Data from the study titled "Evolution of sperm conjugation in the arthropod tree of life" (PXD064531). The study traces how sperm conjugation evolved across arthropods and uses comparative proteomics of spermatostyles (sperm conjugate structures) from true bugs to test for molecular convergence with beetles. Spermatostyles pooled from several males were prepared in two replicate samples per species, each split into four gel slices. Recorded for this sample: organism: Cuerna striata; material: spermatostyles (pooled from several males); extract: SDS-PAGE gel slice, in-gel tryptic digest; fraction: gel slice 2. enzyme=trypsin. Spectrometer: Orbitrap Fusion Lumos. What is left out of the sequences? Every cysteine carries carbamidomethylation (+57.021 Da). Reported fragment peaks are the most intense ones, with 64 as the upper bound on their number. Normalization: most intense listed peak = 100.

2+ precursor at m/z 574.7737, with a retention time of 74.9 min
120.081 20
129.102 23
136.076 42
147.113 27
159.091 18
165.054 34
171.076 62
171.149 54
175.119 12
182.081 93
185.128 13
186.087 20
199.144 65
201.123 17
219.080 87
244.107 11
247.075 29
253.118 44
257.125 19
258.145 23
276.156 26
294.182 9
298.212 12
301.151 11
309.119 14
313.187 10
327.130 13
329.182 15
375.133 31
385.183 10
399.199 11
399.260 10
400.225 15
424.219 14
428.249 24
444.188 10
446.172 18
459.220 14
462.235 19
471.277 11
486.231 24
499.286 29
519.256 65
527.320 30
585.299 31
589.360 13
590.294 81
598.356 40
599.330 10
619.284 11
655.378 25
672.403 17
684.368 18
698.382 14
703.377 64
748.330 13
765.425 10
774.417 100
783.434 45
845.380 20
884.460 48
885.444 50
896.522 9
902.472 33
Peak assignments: y1 (147.11) | y2 (276.16) | y3 (462.24) | y4 (519.26) | y5 (590.29) | y6 (703.38) | y7 (774.42) | y8 (902.47) | b2 (247.08) | b3 (375.13) | b4 (446.17) | y1-H2O (129.10) | y2-H2O (258.15) | y8-H2O (884.46) | y8-NH3 (885.44) | a2 (219.08) | int(QAL) (313.19) | int(AGWE) (444.19) | immonium W (159.09)
Best hit: DMQALAGWEK
Confidence: 99%
PTMs: none
Formula: C50H77N13O16S
Precursor mass error: -0.3 ppm
Intensity explained: 42%
Cleavages seen: 8 of 9
Stretches of unproven order: D1-M2